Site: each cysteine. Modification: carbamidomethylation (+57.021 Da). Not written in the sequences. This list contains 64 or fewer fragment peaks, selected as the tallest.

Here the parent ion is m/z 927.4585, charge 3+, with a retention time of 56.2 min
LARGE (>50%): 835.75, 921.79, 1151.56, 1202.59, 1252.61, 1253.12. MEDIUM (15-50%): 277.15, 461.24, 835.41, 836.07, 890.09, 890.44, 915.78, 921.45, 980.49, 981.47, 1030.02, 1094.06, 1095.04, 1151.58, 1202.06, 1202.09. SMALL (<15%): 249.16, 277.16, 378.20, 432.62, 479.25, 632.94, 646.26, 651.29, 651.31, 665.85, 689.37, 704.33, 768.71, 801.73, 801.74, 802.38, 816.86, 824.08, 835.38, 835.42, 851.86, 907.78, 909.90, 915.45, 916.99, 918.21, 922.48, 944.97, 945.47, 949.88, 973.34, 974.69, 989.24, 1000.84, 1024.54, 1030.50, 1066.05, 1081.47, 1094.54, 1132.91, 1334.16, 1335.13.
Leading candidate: IYTTN[Deamidated]GAVADYFSTYGVLDVSNPRR
Confidence: 0.80
Assigned peaks: 1252.61 (y23^2); 1151.56 (y21^2); 1202.59 (y22^2 M+1); 921.79 (precursor-NH3^3); 980.49 (y17^2); 1202.09 (y22^2); 1030.02 (y18^2); 921.45 (precursor-H2O^3); 277.15 (b2); 835.41 (y23^3); 461.24 (b4-H2O); 1094.06 (y20^2); 378.20 (b3); 945.47 (y16^2 M+1); 801.73 (y22^3); 1334.16 (y24^2); 249.16 (a2); 704.33 (b7-H2O); 944.97 (y16^2); 479.25 (b4); 651.29 (b6)

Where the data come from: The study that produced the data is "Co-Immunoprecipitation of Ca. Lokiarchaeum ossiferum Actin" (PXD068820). The sample comes from Candidatus Lokiarchaeum ossiferum. Sample details: material: formaldehyde-crosslinked cell lysate; treatment: anti-Lokiactin antibody pull-down; extract: immunoprecipitation, on-bead digest. The peptides result from digestion with trypsin. The instrument was timsTOF HT.